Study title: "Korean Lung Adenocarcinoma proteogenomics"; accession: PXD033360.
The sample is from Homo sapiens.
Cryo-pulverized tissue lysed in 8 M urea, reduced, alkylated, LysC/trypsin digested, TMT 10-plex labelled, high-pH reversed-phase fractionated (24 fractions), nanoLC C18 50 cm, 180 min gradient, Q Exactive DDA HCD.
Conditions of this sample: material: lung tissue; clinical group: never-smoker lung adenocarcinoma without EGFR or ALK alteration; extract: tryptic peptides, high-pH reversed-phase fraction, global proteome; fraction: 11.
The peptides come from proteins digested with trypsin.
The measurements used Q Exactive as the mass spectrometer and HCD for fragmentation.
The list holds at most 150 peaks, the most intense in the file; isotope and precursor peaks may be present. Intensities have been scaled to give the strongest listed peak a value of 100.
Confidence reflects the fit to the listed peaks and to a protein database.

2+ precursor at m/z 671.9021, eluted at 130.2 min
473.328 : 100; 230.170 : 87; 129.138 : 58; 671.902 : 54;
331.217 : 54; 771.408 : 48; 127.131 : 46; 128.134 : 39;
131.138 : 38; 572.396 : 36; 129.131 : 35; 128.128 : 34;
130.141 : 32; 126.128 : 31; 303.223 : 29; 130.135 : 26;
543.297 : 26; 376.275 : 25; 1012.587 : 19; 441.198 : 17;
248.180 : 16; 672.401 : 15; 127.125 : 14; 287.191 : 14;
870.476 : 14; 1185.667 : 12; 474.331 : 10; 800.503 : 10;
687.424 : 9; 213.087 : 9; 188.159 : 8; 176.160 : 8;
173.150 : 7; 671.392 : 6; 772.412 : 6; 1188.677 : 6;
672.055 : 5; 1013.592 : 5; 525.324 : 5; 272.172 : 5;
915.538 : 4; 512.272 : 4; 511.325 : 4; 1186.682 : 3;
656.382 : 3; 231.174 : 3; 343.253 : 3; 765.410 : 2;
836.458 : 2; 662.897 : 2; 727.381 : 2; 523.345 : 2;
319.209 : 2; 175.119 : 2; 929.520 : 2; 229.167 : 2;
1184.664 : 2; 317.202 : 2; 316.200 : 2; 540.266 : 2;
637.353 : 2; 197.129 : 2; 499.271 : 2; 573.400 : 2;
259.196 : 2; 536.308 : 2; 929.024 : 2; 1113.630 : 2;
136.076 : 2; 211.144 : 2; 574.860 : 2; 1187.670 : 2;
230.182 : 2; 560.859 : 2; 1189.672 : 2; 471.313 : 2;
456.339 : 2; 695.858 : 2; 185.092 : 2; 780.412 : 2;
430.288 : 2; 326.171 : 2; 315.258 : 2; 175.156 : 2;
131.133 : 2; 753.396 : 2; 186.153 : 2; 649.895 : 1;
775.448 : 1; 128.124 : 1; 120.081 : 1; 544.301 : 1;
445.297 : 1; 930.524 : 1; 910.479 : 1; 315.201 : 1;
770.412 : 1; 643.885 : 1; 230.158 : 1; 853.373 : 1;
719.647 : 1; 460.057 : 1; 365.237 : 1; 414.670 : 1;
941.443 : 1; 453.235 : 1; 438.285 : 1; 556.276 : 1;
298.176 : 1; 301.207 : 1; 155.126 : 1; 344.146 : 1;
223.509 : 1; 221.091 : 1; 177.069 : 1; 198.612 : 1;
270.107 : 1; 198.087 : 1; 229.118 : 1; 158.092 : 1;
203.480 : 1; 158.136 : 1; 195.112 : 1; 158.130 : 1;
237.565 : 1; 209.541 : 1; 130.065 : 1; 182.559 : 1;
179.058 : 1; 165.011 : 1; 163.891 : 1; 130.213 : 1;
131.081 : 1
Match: [TMT6plex]-TPDIDVPK[TMT6plex] [99%]
PTMs: a TMT 6/10/11-plex tag on the N-terminus and a TMT 6/10/11-plex tag on K8
Formula: C55[13C]8H105N11[15N]2O18
Precursor error: -1.0 ppm
Explained intensity: 82%
Bonds covered: 7 of 7
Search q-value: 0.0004
Precursor neutral mass: 1341.790 Da
Order taken from the database: none
Peak annotations: 376.275 (y(1)) | 473.328 (y(2)) | 572.396 (y(3)) | 687.424 (y(4)) | 800.503 (y(5)) | 915.538 (y(6)) | 1012.587 (y(7)) | 331.217 (b(1)) | 543.297 (b(3)) | 656.382 (b(4)) | 771.408 (b(5)) | 870.476 (b(6)) | 753.396 (b(5)-H2O) | 303.223 (a(1)) | 662.897 (precursor-H2O²⁺) | 671.902 (precursor²⁺) | 185.092 (int PD-CO) | 197.129 (int VP) | 213.087 (int PD) | 229.118 (int DI) | 326.171 (int PDI) | 344.146 (int DID) | 441.198 (int PDID) | 540.266 (int PDIDV) | 230.170 (cleaved tag) | 126.128 (reporter) | 127.125 (reporter) | 127.131 (reporter) | 128.124 (reporter) | 128.128 (reporter) | 128.134 (reporter) | 129.131 (reporter) | 129.138 (reporter) | 130.135 (reporter) | 130.141 (reporter) | 131.133 (reporter) | 131.138 (reporter) | 231.174 (cleaved tag 13C) | 474.331 (y(2) 13C) | 544.301 (b(3) 13C) | 573.400 (y(3) 13C) | 672.401 (precursor²⁺ 13C) | 772.412 (b(5) 13C) | 1013.592 (y(7) 13C)